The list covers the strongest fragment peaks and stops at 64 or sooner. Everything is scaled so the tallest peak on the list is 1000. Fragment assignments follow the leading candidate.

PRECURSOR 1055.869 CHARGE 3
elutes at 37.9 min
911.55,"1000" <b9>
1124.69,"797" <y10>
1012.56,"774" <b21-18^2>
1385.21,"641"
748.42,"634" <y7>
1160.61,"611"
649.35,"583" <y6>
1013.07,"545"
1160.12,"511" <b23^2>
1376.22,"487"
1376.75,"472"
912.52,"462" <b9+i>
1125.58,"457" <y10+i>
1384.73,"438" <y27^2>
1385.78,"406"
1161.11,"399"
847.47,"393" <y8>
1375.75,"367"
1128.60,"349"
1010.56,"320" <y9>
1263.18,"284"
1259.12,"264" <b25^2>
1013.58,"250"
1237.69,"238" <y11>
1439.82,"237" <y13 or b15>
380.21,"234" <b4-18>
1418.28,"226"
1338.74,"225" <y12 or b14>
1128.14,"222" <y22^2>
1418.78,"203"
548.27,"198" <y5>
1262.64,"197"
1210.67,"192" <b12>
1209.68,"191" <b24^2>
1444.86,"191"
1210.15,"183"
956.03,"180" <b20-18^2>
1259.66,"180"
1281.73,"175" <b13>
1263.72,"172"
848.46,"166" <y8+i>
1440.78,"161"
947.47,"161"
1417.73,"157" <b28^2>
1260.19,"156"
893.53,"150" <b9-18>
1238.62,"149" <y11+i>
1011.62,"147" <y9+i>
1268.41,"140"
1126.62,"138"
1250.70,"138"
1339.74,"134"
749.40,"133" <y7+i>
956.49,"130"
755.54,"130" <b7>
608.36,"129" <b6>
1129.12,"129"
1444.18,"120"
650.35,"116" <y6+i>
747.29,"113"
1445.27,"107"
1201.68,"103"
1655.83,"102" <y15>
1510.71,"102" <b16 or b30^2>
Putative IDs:
1. NPSVPIFGVPTTAGTASETTINYVVTDTANK [99%]
PTMs: none
Formula: C139H221N35O49
Explained intensity: 56%
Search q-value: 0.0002
Protein: Lactaldehyde reductase (Blon_0540, B7GP41)
Stretches of unproven order: N1-V4, P5-I6, G8-V9, P10-T12, G14-A16, S17-T20, D27-T28, A29-K31

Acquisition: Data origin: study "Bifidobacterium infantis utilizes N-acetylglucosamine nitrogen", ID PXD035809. Organisms in this study: Bifidobacterium longum subsp. infantis and Bifidobacterium longum subsp. infantis ATCC 15697 = JCM 1222 = DSM 20088. The sample: strain: ATCC 15697 (UMA 272); material: cells; medium: modified MRS with L-cysteine 0.03% only; time: mid-exponential phase. Enzyme: trypsin. Recorded on Orbitrap Fusion. Low-resolution MS/MS; allow 0.5 m/z on fragment masses.